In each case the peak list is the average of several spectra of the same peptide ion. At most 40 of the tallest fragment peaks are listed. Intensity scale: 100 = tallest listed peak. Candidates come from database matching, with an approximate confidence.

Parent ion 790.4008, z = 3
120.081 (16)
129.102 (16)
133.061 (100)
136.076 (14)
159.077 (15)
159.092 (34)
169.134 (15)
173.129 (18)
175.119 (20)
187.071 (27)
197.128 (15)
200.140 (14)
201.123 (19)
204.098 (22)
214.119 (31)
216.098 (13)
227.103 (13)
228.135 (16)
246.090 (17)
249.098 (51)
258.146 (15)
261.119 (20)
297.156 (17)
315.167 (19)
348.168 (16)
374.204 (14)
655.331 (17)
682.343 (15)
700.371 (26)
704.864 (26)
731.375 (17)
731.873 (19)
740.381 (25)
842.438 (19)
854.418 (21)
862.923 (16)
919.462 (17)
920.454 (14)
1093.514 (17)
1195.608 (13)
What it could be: {"VNTIEERPGGAANVAMNIASLGAN": "99%"}
Modified residues: none
Intensity explained: 67%
Cleavages seen: 13 of 23
Protein match: Bifunctional protein HldE (hldE, P76658)
Order not shown by the fragments: V1-N2, I4-R7, P8-A12, M16-N17, A19-S20
Assigned peaks: 133.061 y1, 159.077 internal AS, 173.129 internal SL-28, 187.071 y2-17, 200.140 internal NI-28, 201.123 internal SL, 204.098 y2, 214.119 b2, 216.098 internal NT, 228.135 internal NI, 246.090 internal MN, 258.146 internal SLG, 261.119 y3, 297.156 b3-18, 315.167 b3, 374.204 y4, 655.331 b13(2+), 704.864 b14(2+), 731.375 b15-18(2+), 731.873 b15-17(2+), 740.381 b15(2+), 842.438 b7, 854.418 b17-17(2+), 862.923 b17(2+), 919.462 b18(2+), 1195.608 b12

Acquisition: Organism: Escherichia coli. Fragmentation was carried out by HCD.